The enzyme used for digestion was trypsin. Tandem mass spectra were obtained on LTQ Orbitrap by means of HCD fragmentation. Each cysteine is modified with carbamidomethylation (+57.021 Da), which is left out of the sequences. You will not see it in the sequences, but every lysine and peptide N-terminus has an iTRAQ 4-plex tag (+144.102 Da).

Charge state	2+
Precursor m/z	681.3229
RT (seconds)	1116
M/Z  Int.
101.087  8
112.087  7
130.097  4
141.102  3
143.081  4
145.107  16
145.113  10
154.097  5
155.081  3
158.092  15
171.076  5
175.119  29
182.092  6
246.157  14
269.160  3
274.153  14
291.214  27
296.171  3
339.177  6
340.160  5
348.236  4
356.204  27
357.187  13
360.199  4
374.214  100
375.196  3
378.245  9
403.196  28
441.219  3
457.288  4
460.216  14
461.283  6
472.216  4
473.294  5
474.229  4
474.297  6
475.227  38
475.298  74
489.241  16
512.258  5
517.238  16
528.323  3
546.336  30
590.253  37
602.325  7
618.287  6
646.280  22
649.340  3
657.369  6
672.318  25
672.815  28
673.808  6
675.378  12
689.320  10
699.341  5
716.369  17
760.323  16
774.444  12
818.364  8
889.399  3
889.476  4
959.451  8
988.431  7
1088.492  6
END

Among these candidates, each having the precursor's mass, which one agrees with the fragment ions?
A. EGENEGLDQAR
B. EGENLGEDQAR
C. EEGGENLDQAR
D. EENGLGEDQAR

Pick C, EEGGENLDQAR. Matched b and y ions per candidate: 10 for A, 9 for B, 15 for C and 11 for D.

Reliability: 0.99
Peak identities:
y3	374.214
y1	175.119
precursor-NH3^2	672.815
b2	403.196
y3-H2O	356.204
precursor-H2O^2	672.318
b5	646.280
y6	716.369
y4	489.241
b6	760.323
b4	517.238
y1-NH3	158.092
b1	274.153
b3	460.216
y2	246.157
y3-NH3	357.187
y9	959.451
b8	988.431
immonium R-NH3	112.087
y5	602.325
a5	618.287
y10	1088.492
y6-NH3	699.341
y4-NH3	472.216
a2	375.196